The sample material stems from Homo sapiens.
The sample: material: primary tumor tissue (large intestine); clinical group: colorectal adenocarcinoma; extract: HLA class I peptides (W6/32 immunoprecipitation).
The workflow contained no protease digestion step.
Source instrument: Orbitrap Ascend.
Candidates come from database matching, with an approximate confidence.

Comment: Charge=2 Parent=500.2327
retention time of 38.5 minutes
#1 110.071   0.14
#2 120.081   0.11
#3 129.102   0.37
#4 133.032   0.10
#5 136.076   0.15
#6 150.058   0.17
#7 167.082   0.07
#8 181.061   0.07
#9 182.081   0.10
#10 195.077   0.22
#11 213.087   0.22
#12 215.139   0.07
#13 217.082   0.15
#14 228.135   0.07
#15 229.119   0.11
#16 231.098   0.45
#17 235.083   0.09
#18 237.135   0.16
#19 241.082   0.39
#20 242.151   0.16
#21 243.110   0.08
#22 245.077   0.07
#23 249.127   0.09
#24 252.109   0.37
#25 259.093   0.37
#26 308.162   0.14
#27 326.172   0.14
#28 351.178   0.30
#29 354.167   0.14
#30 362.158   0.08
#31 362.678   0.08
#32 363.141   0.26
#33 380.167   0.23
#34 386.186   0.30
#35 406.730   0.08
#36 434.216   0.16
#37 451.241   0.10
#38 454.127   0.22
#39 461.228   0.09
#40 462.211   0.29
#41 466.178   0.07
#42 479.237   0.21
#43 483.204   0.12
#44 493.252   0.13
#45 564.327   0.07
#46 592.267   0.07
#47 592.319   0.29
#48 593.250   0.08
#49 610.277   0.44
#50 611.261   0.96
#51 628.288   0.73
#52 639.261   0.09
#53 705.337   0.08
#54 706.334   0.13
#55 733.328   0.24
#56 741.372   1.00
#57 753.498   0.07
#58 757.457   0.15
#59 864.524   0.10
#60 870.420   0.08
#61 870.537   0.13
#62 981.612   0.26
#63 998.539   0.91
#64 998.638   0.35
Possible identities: {"EEIQNHVM": "99%"}
PTMs: none
Monoisotopic mass: 998.4491 Da
Mass error: +1.7 ppm
Explained intensity: 45%
Bond coverage: 6 of 7
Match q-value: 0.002
Protein: Proteasome activator complex subunit 4 (PSME4, Q14997)
Observed mass: 998.451 Da
Fragment ions:
ion	m/z
y6	741.372
y5-NH3	611.261
y5	628.288
a2	231.098
b2-H2O	241.082
b2	259.093
internal NHV	351.178
y3	386.186
b6-H2O	733.328
internal QNH	380.167
internal QNHV	479.237
y1	150.058
immonium H	110.071
b3-H2O	354.167
internal IQNH	493.252
b4-NH3	483.204
y2	249.127
y6-NH3²⁺	362.678
y7	870.420